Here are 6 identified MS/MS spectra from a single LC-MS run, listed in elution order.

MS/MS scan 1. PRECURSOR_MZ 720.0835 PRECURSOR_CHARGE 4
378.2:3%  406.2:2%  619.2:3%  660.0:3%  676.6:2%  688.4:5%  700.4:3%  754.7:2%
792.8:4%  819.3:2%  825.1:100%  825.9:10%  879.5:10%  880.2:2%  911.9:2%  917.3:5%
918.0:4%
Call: GANYPNYAMNVGHQGEYAGITSAAHAGR
Confidence: very likely, 90%
Chemical formula: C123H181N39O40S
Interpreted peaks: 378.2 (a4+); 406.2 (b4+); 825.1 (y24+++); 879.5 (y25+++); 917.3 (y26+++)

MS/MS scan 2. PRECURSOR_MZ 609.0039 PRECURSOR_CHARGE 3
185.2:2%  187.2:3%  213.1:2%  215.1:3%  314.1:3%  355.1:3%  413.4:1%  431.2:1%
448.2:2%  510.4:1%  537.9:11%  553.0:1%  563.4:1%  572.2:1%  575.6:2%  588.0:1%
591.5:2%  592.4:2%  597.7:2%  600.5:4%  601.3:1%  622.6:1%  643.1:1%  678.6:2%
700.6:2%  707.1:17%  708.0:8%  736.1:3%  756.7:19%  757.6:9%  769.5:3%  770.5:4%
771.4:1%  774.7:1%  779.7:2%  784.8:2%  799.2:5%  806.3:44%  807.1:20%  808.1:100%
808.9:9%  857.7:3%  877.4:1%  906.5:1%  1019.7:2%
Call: TIVVGLDM(+15.99)AHEVLQKR
Confidence: very likely, 90%
Chemical formula: C79H137N23O24S
Interpreted peaks: 187.2 (a2+); 215.1 (b2+); 314.1 (b3+); 537.9 (y14+++); 707.1 (y12++); 756.7 (y13++); 806.3 (y14++)

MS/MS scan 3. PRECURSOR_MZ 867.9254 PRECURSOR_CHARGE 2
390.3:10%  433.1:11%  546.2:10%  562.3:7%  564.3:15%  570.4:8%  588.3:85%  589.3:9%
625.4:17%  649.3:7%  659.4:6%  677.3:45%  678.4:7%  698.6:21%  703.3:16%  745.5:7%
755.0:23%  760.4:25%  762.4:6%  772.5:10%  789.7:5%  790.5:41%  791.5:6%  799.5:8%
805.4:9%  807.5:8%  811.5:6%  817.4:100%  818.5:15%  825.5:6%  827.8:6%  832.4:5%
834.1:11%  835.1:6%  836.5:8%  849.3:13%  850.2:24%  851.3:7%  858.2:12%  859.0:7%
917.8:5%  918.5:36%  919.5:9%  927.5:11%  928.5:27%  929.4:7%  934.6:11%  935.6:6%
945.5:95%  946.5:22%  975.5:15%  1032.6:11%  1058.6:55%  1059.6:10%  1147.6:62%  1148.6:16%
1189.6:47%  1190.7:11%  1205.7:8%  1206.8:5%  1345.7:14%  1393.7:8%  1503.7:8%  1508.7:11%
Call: IIDGFMIQGGDPTGTGR
Confidence: near certain, 99%
Chemical formula: C74H119N21O25S
Interpreted peaks: 390.3 (y4+); 546.2 (b5+); 570.4 (y6-H2O+); 588.3 (y6+); 589.3 (y6+ isotope); 649.3 (a6+); 659.4 (b6-H2O+); 677.3 (b6+); 678.4 (b6+ isotope); 703.3 (y7+); 755.0 (y15++); 760.4 (y8+); 762.4 (a7+); 772.5 (b7-H2O+); 790.5 (b7+); 791.5 (b7+ isotope); 799.5 (y9-H2O+); 811.5 (y16++); 817.4 (y9+); 818.5 (y9+ isotope); 918.5 (b8+); 919.5 (b8+ isotope); 927.5 (y10-H2O+); 928.5 (y10-NH3+); 929.4 (y10-NH3+ isotope); 945.5 (y10+); 946.5 (y10+ isotope); 975.5 (b9+); 1032.6 (b10+); 1058.6 (y11+); 1059.6 (y11+ isotope); 1147.6 (b11+); 1148.6 (b11+ isotope); 1189.6 (y12+); 1190.7 (y12+ isotope); 1345.7 (b13+); 1393.7 (y14+); 1503.7 (b15+); 1508.7 (y15+)

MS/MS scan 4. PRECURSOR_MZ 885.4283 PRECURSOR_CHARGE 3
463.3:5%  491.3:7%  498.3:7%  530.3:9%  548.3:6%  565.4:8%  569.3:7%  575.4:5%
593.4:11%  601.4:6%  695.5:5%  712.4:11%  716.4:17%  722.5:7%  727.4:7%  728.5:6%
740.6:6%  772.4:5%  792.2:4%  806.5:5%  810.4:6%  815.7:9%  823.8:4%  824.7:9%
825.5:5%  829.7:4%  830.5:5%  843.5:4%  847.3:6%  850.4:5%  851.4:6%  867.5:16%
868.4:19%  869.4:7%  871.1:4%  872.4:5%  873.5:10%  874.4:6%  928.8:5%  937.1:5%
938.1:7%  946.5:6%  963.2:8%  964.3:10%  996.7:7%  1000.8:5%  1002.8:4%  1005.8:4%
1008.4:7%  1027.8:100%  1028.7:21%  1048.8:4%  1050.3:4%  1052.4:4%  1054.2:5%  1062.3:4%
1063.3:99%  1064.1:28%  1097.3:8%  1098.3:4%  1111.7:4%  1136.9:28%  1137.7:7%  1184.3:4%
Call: (-17.03)-QVTAFAPGDGAIGFIDEHDEVLVDR
Confidence: very likely, 90%
Chemical formula: C118H176N30O40
Interpreted peaks: 530.3 (b5+); 712.4 (y6-H2O+); 815.7 (y23+++); 963.2 (b19++); 1027.8 (y19++ or b20++); 1063.3 (y20++); 1136.9 (y21++)

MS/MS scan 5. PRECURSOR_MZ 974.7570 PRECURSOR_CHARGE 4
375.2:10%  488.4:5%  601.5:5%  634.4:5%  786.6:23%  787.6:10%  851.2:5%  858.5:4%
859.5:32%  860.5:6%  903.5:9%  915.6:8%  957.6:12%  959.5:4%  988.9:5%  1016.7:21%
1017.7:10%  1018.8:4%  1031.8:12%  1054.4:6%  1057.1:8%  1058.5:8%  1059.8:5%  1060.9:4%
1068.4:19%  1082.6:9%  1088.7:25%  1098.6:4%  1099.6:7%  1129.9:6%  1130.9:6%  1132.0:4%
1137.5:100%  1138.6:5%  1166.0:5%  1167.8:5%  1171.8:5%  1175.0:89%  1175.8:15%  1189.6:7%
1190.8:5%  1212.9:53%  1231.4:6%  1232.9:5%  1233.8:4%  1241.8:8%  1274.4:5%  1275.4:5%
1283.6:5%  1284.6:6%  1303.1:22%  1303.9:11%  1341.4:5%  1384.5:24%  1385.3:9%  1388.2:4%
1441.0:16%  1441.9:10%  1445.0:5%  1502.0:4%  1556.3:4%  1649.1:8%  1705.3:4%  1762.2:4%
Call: GSITQFPILTMPGDDITHPIPDLSGYITEGQILISR
Confidence: very likely, 90%
Chemical formula: C175H279N43O55S
Interpreted peaks: 375.2 (y3+); 488.4 (y4+); 601.5 (y5+); 634.4 (b6+); 786.6 (y7+); 787.6 (y7+ isotope); 903.5 (y25+++); 915.6 (y8+); 957.6 (b9+); 1016.7 (y9+); 1017.7 (y9+ isotope); 1058.5 (b10+); 1068.4 (b20++); 1088.7 (y30+++); 1129.9 (y10+); 1137.5 (y31+++); 1171.8 (b11-H2O+); 1189.6 (b11+); 1190.8 (b11+ isotope); 1274.4 (b24++); 1303.1 (b25++); 1384.5 (b26++); 1441.0 (b27++)

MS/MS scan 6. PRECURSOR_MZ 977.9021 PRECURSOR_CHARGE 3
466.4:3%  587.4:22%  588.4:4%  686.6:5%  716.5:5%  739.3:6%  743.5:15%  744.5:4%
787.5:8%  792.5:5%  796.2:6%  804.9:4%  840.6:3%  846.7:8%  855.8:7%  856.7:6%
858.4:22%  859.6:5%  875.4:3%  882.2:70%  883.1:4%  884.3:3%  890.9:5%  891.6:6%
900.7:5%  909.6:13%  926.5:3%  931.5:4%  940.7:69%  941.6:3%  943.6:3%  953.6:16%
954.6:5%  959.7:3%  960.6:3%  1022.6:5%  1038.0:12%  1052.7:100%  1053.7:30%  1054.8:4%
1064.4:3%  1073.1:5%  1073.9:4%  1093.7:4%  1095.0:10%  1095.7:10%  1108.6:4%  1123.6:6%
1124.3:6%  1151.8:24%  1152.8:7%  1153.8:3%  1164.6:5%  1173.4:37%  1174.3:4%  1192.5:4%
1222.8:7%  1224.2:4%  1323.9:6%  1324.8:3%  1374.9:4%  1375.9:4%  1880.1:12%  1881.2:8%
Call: AFIAGAGGAAALPGVIASLTAVPVLGVPIETK
Confidence: very likely, 90%
Chemical formula: C136H227N33O38
Interpreted peaks: 587.4 (y5+); 588.4 (b7+); 686.6 (y6+); 716.5 (b9+); 743.5 (y7+); 744.5 (y7+ isotope); 787.5 (b10+); 796.2 (b19-H2O++); 840.6 (b11-H2O+); 846.7 (b20-H2O++); 855.8 (b20++); 858.4 (b11+); 859.6 (b11+ isotope); 882.2 (b21-H2O++); 940.7 (b22++); 953.6 (b12-H2O+); 954.6 (b12-H2O+ isotope); 1038.0 (y21++); 1052.7 (y10+); 1053.7 (y10+ isotope); 1095.0 (b25++); 1123.6 (b26++); 1151.8 (y11+); 1152.8 (y11+ isotope); 1173.4 (b27++); 1222.8 (y12+); 1323.9 (y13+); 1324.8 (y13+ isotope); 1880.1 (b22+); 1881.2 (b22+ isotope)

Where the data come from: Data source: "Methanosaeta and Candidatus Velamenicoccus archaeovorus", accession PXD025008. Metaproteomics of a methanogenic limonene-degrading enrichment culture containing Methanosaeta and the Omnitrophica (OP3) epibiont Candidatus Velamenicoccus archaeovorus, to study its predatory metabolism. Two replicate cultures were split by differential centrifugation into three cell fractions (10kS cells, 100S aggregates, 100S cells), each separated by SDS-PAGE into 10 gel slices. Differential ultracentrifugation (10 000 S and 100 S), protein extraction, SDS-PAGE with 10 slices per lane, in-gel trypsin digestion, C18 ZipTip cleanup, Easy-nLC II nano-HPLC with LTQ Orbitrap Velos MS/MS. Enzymatic digestion was performed using trypsin. Setup: LTQ Orbitrap Velos, CID. Expect fragment mass errors of up to 0.5 m/z.